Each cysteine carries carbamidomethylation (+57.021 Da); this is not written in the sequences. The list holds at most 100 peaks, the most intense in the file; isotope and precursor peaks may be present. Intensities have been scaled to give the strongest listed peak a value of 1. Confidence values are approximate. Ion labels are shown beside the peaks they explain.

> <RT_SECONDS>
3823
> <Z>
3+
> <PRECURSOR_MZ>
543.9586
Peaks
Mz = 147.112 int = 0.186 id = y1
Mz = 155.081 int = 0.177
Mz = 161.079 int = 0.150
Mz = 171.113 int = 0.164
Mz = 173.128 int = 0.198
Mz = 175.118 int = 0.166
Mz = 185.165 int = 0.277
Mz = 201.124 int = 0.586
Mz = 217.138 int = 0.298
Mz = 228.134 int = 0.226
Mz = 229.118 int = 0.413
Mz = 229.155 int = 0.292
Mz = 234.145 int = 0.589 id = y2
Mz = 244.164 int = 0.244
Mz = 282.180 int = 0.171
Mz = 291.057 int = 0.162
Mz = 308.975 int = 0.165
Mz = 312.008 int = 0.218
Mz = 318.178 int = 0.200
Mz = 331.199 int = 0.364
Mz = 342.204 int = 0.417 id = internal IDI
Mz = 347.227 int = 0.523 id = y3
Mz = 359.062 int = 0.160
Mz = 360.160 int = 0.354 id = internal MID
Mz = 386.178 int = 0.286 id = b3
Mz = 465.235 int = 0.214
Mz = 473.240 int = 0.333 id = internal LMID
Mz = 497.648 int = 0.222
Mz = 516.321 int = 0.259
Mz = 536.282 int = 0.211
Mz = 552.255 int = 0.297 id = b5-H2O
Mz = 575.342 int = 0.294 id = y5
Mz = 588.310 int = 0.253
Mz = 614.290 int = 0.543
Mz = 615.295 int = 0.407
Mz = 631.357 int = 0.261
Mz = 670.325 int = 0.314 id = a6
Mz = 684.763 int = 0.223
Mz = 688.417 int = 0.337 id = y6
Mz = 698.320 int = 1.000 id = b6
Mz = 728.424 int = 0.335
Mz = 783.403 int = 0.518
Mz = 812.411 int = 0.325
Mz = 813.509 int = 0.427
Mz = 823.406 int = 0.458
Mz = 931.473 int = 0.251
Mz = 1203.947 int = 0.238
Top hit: DNRPSQLMIDILSK (0.99)
Modifications: none
Molecular formula: C69H120N20O23S
Theoretical neutral mass: 1628.8556 Da
Mass error: -1.0 ppm
Share of listed intensity explained: 34%
Cleavages seen: 7 of 13
Neutral mass: 1628.854 Da

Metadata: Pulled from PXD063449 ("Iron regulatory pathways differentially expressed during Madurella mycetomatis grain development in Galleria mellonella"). The biological material was derived from Madurella mycetomatis. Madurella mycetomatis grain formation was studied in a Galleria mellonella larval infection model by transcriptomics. Mycelia grown 7 days in iron-deplete medium, ground in liquid nitrogen, SDS lysis, FASP tryptic digest; 250 ng peptides on Dionex RSLCnano with Q Exactive, 2 h 13 min gradient, Top15 DDA; Proteome Discoverer search. Conditions of this sample: strain: MM55; material: mycelia; treatment: iron limitation; time: 7 days; medium: iron-deplete yeast nitrogen base with glucose and glutamine, pH 6.5; extract: SDS lysate, FASP tryptic digest. Cleaved with trypsin. Spectra were recorded on Q Exactive using HCD fragmentation.